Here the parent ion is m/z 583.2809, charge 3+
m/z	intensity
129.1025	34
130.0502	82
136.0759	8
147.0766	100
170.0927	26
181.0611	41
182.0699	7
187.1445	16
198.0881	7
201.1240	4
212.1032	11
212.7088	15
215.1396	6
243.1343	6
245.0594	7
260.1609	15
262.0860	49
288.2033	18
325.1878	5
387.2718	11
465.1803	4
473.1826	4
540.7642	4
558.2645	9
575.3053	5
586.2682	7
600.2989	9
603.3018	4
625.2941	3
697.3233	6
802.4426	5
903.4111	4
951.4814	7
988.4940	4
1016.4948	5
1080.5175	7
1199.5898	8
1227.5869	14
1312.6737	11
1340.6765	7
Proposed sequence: NM[Oxidation]PNLNADQRNGFIQ (confidence 90%)
Modifications: oxidation on M2; Chemical formula: C72H114N24O25S; Monoisotopic mass: 1746.8108 Da; Precursor mass error: +5.8 ppm; Backbone bonds with an ion: 5 of 14; Residues the ladder does not order: N1-M2, P3-N4, N6-F13
Peak labels: 147.0766 y1 | 130.0502 y1-NH3 | 262.0860 b2 | 260.1609 y2 | 212.1032 int(PN) | 245.0594 b2-NH3 | 586.2682 b5 | 198.0881 b2-CH4SO | 243.1343 y2-NH3 | 325.1878 int(PNL) | 473.1826 b4 | 625.2941 int(PNLNAD)

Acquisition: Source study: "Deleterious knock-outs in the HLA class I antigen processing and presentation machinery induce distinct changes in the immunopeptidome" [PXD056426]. The sample derives from Homo sapiens. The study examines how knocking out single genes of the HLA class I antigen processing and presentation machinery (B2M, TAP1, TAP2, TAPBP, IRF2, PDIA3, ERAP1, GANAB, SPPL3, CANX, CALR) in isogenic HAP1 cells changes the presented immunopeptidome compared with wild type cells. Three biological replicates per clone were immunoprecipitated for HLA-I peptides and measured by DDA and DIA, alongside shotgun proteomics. The peptides under study were measured in the absence of a protease digestion step. Run on Q Exactive HF, fragmented with HCD.